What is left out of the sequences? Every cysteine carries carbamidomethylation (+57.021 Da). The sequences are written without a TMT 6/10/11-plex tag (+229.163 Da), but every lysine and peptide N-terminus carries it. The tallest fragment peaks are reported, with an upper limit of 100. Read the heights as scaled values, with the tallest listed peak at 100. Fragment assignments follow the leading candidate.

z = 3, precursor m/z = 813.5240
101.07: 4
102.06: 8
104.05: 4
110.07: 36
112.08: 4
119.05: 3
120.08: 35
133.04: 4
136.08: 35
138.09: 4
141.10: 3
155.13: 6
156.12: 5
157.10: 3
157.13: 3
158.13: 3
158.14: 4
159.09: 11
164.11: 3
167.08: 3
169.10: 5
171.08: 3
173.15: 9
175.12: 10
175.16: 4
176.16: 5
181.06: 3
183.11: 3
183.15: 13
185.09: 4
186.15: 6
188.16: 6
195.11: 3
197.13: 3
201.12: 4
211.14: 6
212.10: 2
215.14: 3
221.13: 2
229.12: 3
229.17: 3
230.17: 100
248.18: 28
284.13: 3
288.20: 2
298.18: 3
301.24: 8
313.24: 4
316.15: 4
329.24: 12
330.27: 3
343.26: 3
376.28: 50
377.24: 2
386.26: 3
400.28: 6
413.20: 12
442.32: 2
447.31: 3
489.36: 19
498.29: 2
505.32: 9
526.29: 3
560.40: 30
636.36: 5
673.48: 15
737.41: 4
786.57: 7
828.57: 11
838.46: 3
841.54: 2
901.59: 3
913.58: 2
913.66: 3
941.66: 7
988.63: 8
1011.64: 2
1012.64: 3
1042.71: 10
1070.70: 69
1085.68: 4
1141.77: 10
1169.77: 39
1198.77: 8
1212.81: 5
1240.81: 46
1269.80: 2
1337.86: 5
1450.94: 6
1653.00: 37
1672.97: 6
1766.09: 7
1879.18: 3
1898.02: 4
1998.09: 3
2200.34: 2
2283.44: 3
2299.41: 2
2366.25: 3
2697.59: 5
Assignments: 376.28 (y1), 489.36 (y2), 560.40 (y3), 673.48 (y4), 786.57 (y5), 901.59 (y6), 988.63 (y7), 1198.77 (y9), 1269.80 (y10), 329.24 (b1), 400.28 (b2), 828.57 (b4), 941.66 (b5), 1070.70 (b6), 1169.77 (b7), 1240.81 (b8), 1337.86 (b9), 1450.94 (b10), 1653.00 (b12), 1766.09 (b13), 1879.18 (b14), 1011.64 (y15-NH3²⁺), 301.24 (a1), 913.66 (a5), 1042.71 (a6), 1141.77 (a7), 1212.81 (a8), 141.10 (int AP-CO), 169.10 (int AP), 183.11 (int IS-H2O), 183.15 (int PI-CO), 201.12 (int IS), 211.14 (int PI), 229.12 (int EV), 298.18 (int PIS), 316.15 (int ISD), 413.20 (int PISD), 526.29 (int PISDI), 102.06 (E immonium), 230.17 (intact tag)
Rank 1: VAAKLEVAPISDIIAIK
How sure: 99%
Also possible: none found
PTMs: only the fixed ones | Molecular formula: C105[13C]12H203N22[15N]3O29 | Calculated mass: 2437.5492 Da | Intensity explained: 63% | Cleavages seen: 15 of 16 | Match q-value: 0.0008 | Protein: Electron transfer flavoprotein subunit alpha, mitochondrial (ETFA, P13804) | Position in protein: 123-139 | Taxon: Homo sapiens | Residues the ladder does not order: A3-K4

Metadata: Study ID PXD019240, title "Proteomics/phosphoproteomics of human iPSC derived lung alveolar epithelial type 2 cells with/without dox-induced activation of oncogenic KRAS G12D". The sample was taken from Homo sapiens. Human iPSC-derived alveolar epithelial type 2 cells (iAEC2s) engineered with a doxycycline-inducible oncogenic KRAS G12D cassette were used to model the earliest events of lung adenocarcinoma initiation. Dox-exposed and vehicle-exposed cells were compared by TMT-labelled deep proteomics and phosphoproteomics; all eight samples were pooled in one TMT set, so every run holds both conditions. Protease used: trypsin. Acquired on Q Exactive HF-X. Charge deconvolution was applied to those fragments whose charge was readable.